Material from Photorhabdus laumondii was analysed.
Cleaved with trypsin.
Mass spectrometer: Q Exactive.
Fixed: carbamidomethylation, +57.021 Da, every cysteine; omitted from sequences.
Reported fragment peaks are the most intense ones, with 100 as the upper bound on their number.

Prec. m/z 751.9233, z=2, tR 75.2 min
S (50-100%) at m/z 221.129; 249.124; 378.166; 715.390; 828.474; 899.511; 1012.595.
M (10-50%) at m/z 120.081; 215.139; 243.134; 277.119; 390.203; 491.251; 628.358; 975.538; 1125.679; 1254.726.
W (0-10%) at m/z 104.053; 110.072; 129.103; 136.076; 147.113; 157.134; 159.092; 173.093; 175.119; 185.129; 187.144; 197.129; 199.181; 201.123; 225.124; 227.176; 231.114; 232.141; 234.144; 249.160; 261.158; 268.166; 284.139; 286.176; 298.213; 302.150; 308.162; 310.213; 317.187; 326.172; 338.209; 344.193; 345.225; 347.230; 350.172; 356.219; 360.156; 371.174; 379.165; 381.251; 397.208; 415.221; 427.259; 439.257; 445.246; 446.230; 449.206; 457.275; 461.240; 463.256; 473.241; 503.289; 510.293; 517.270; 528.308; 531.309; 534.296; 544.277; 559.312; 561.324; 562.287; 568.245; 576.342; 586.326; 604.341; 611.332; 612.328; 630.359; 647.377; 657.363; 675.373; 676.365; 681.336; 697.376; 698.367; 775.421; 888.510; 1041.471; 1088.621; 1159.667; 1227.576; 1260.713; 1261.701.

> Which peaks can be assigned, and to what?
y1+ at 175.119; y2+ at 232.141; y3+ at 345.225; y4+ at 531.309; y5+ at 628.358; y6+ at 715.390; y7+ at 828.474; y8+ at 899.511; y9+ at 1012.595; y10+ at 1125.679; y11+ at 1254.726; b2+ at 249.124; b3+ at 378.166; b4+ at 491.251; b5+ at 604.341; b6+ at 675.373; y5-NH3+ at 611.332; y6-H2O+ at 697.376; y6-NH3+ at 698.367; b2-H2O+ at 231.114; b3-H2O+ at 360.156; b4-H2O+ at 473.241; b5-H2O+ at 586.326; b6-H2O+ at 657.363; a2+ at 221.129; a3+ at 350.172; a4+ at 463.256; a5+ at 576.342; a6+ at 647.377; int(LA-CO) at 157.134; int(LA) at 185.129; int(LL-CO) at 199.181; int(IS) at 201.123; int(EL-CO) at 215.139; int(EL-H2O) at 225.124; int(LL) at 227.176; int(EL) at 243.134; int(FE) at 277.119; int(PW) at 284.139; int(LLA) at 298.213; int(ELL-H2O) at 338.209; int(ELL) at 356.219; int(SPW) at 371.174; int(FEL) at 390.203; int(ELLA) at 427.259; int(FELL) at 503.289; Imm-F at 120.081; Imm-W at 159.092; b3+ M+1 at 379.165; y5-NH3+ M+1 at 612.328; b6+ M+1 at 676.365

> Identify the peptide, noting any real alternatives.
TFELLAISPWIGR
Est. probability: 99%

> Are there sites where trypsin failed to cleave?
No site was missed.